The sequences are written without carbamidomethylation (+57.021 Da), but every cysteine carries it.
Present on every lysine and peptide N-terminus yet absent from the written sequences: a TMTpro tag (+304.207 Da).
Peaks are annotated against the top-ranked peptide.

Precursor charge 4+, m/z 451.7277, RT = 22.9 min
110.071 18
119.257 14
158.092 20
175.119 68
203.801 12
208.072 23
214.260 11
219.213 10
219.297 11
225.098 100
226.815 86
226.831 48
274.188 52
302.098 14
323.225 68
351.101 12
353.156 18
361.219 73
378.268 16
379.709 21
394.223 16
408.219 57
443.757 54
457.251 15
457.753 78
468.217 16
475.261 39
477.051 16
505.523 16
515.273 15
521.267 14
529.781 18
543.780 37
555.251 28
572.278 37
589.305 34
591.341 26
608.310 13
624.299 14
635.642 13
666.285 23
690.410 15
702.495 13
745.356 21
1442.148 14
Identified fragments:
y1 175.119
y2 274.188
y3 361.219
y4 475.261
y5 589.305
b4++ 379.709
b5++ 408.219
b6++ 457.753
b8++ 543.780
y1-NH3 158.092
y4-H2O 457.251
y5-NH3 572.278
int. N(+0.98)GE 302.098
imm H 110.071
Proposed peptide: SHQTGVN(+0.98)GENNSVR, probability 95%
Elemental formula: C66[13C]7H119N23[15N]2O28 | Monoisotopic mass: 1802.8832 Da | Matched intensity: 42%

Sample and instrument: The digest was prepared with trypsin. Acquisition was done on Orbitrap Fusion Lumos.